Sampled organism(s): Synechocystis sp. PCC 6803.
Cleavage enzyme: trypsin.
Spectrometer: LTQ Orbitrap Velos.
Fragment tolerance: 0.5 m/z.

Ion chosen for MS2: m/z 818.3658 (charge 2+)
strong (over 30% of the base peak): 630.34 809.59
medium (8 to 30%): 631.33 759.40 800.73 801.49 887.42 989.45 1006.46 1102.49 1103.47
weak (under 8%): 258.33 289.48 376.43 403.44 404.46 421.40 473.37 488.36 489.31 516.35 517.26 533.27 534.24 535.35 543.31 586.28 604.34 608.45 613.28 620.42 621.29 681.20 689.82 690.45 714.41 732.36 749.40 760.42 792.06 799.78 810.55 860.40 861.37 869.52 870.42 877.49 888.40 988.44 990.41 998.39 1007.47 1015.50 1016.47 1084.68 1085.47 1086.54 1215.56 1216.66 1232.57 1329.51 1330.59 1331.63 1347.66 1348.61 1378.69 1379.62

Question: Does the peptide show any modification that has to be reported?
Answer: No, none to report.

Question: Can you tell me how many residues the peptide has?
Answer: 13 residues long.

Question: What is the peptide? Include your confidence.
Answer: QEYLSQQEPEDNR (confidence 99%)

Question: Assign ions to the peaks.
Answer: y4 = 533.27, y5 = 630.34, y6 = 759.40, y7 = 887.42, y8 = 1015.50, y9 = 1102.49, y11 = 1378.69, y11^2 = 689.82, b4 = 534.24, b5 = 621.29, b6 = 749.40, b7 = 877.49, b8 = 1006.46, b10 = 1232.57, b11 = 1347.66, y5-NH3 = 613.28, y7-NH3 = 870.42, y8-NH3 = 998.39, b4-NH3 = 517.26, b5-NH3 = 604.34, b6-NH3 = 732.36, b7-NH3 = 860.40, b8-H2O = 988.44, b8-NH3 = 989.45, precursor-H2O^2 = 809.59, b4 isotope = 535.35, y5 isotope = 631.33, y6 isotope = 760.42, b7-NH3 isotope = 861.37, y7 isotope = 888.40, b8-NH3 isotope = 990.41, b8 isotope = 1007.47, y8 isotope = 1016.47, b11 isotope = 1348.61, y11 isotope = 1379.62